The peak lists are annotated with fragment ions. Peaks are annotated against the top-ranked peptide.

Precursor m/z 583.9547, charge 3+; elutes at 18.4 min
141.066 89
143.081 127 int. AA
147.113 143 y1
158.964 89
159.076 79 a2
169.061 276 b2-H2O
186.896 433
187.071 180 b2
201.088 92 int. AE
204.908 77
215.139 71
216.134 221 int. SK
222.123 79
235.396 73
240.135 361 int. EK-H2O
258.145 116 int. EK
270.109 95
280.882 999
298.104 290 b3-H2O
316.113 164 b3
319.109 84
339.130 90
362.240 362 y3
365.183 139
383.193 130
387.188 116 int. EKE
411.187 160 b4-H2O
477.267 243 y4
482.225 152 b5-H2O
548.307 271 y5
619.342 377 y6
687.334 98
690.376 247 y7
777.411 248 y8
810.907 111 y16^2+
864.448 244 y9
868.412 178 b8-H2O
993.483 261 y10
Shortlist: {"EGELAEKESSAAADSKK": 0.99}
PTMs: none; Mass error: -0.3 ppm; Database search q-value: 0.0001; From protein: 26S proteasome regulatory subunit RPN2 (MMYC01_208463, A0A175VSY7); Location: 978-994; Species: Madurella mycetomatis

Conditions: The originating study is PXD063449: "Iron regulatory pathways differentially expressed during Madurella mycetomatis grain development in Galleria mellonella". The sample comes from Madurella mycetomatis. Sample details: strain: MM55; material: mycelia; treatment: iron limitation; time: 7 days; medium: iron-deplete yeast nitrogen base with glucose and glutamine, pH 6.5; extract: SDS lysate, FASP tryptic digest. The peptides come from proteins digested with trypsin. The mass spectrometer used was Q Exactive, with HCD as the fragmentation method.